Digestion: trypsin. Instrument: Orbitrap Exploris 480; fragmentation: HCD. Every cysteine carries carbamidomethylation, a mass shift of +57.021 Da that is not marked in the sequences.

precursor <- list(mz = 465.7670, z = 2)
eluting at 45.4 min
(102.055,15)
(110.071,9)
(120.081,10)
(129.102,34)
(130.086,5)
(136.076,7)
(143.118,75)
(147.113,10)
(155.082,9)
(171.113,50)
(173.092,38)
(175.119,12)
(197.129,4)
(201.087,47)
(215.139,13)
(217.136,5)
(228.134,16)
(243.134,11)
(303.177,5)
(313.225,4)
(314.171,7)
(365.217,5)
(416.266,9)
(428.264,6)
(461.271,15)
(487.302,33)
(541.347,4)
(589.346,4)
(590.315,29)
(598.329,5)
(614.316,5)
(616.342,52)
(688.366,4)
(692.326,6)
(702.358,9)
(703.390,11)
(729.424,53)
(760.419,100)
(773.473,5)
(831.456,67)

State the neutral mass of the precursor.
From (m/z − 1.00728) × 2 we get 929.519 Da.

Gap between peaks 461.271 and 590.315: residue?
Peak-to-peak difference 129.044; matches glutamate (E), residue mass 129.043.

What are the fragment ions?
imm. E 102.055; y1-18 129.102; y1-17 130.086; a2 143.118; y1 147.113; b2 171.113; internal LE-28 215.139; b3 228.134; internal LE 243.134; y4 461.271; y5 590.315; y7 760.419; y8 831.456

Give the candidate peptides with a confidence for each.
VAGLESNIK
Certainty: confident, 99%

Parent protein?
DUF5017 domain-containing protein (DWZ32_12155, A0AB37MBX6, Bacteroides intestinalis), residues 53 to 61; number of other genes with the same peptide: 2.

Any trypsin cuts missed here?
No, none.

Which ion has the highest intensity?
The peak at m/z 760.419 is assigned to y7, which represents the last 7 residues (GLESNIK), charge 1+.

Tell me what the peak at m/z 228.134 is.
m/z 228.134 is b3: the first 3 residues (VAG), charge 1+.